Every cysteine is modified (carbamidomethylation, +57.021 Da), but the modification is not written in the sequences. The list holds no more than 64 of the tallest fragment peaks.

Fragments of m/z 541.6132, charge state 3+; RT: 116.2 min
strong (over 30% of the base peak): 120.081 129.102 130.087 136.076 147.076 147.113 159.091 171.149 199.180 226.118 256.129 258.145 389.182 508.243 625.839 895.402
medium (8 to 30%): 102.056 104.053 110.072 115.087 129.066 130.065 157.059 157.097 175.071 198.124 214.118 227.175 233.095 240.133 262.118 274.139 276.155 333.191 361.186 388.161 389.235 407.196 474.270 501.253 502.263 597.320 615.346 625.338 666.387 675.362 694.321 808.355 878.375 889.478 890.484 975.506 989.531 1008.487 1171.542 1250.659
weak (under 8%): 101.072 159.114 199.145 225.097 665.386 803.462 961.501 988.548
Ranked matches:
#1 ILPQYLSNWTMEK (confidence 99%)
Monoisotopic mass: 1621.8174 Da
Intensity explained: 55%
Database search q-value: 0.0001
Protein match: Apoptosis-inducing factor 1, mitochondrial (Aifm1, Q9Z0X1)
Protein positions: 342-354
Matched peaks: int PQ at 226.118; a(2) at 199.180; y(3)-H2O at 389.182; y(1) at 147.113; imm. Y at 136.076; y(4) at 508.243; y(1)-H2O at 129.102; imm. W at 159.091; y(2)-H2O at 258.145; y(7) at 895.402; y(1)-NH3 at 130.087; b(2) at 227.175; y(2) at 276.155; int LPQY at 502.263; y(3) at 407.196; y(5) at 694.321; y(8) at 1008.487; b(5) at 615.346; int PQ-CO at 198.124; imm. E at 102.056; y(7)-NH3 at 878.375; int SNW at 388.161; y(9) at 1171.542; int TM at 233.095; imm. M at 104.053; imm. Q at 101.072

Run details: The sample was sourced from Mus musculus. Sample details: genotype: wild type; material: kidney; extract: integral membrane fraction (carbonate-extracted); time: adult. The enzyme used for digestion was trypsin.